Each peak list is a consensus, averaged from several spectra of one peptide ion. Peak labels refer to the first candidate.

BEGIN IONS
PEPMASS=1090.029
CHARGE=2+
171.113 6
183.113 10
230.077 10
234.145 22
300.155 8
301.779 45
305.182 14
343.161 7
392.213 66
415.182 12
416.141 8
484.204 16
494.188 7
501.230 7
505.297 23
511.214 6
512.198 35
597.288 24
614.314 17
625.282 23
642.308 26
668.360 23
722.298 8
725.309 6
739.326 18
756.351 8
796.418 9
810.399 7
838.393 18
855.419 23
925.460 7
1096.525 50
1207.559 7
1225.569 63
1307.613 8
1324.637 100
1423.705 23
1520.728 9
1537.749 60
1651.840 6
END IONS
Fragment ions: 234.145 [y2 +SK], 305.182 [y3 +A], 392.213 [y4 +S], 505.297 [y5 +I], 668.360 [y6 +F[Oxidation]], 796.418 [y7 +Q], 925.460 [y8 +E], 1096.525 [y10 +GN], 1225.569 [y11 +E], 1324.637 [y12 +V], 1423.705 [y13 +V], 1537.749 [y14 +N], 171.113 [b2 +LG], 300.155 [b3 +E], 415.182 [b4 +D], 642.308 [b6 +NI], 756.351 [b7 +N], 855.419 [b8 +V], 1207.559 [y11-H2O], 1307.613 [y12-NH3], 1520.728 [y14-NH3], 511.214 [b5-H2O], 512.198 [b5-NH3], 625.282 [b6-NH3], 739.326 [b7-NH3], 838.393 [b8-NH3], 614.314 [a6], 230.077 [DN internal], 343.161 [DNI internal], 416.141 [GEDN internal]
Putative IDs:
  LGEDNINVVEGNEQF[Oxidation]ISASK 99%
Mods: oxidation on F15; Bonds covered: 15 of 19; Residues the ladder does not order: L1-G2, N5-I6, G11-N12, S19-K20

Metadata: The analysed material came from Escherichia coli. These are HCD spectra.